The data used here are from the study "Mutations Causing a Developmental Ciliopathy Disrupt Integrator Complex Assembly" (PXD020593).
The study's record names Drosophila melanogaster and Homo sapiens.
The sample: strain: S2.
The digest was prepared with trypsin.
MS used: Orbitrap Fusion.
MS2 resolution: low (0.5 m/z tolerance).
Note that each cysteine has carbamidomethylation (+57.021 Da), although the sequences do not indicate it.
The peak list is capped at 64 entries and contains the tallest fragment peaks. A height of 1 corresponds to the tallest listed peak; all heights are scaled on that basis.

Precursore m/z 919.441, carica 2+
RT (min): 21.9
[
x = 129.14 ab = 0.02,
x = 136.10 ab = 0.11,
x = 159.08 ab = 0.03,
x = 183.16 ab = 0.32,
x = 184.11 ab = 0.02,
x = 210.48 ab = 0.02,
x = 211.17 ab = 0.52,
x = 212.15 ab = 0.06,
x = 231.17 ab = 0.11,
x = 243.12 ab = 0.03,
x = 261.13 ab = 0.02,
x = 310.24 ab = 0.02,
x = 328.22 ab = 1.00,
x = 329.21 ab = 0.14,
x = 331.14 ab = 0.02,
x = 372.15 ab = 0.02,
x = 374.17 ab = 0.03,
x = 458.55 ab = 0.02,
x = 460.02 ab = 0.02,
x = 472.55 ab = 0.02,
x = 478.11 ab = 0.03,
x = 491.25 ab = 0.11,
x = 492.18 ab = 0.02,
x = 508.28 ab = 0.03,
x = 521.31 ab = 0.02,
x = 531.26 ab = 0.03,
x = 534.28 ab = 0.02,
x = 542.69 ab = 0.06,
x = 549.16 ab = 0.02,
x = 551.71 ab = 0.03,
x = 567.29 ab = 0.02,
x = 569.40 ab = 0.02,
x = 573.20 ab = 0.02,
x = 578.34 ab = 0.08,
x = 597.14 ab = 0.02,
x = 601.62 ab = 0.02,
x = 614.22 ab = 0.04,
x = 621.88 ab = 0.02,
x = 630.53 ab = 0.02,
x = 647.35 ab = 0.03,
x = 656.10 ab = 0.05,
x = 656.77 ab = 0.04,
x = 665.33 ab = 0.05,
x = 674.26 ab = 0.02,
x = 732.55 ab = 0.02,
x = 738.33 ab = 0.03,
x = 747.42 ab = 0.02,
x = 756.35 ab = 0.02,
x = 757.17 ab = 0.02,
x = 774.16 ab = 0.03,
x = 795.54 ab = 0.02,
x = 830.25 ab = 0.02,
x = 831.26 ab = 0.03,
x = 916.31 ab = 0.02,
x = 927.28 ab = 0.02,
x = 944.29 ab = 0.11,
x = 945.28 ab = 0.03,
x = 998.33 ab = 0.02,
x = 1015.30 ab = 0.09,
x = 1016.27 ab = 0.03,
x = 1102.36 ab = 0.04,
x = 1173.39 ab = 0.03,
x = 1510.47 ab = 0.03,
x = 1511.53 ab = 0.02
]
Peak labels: y2 at 231.17; y3 at 328.22; y4 at 491.25; y5 at 578.34; y6 at 665.33; b2 at 243.12; b3 at 372.15; b5 at 614.22; b6 at 774.16; b7 at 831.26; b8 at 944.29; b9 at 1015.30; b10 at 1102.36; b11 at 1173.39; b14 at 1510.47; y3-H2O at 310.24; y6-H2O at 647.35; b8-NH3 at 927.28; b9-NH3 at 998.33; a8 at 916.31; immonium Y at 136.10; y4 13C at 492.18; b8 13C at 945.28; b9 13C at 1016.27; b14 13C at 1511.53
Possible peptides:
#1 NKENQCGIASASSYPLV, 99%
Modified residues: only the fixed ones | Chemical formula: C77H124N22O28S | Bonds covered: 13 of 16 | Precursor neutral mass: 1836.867 Da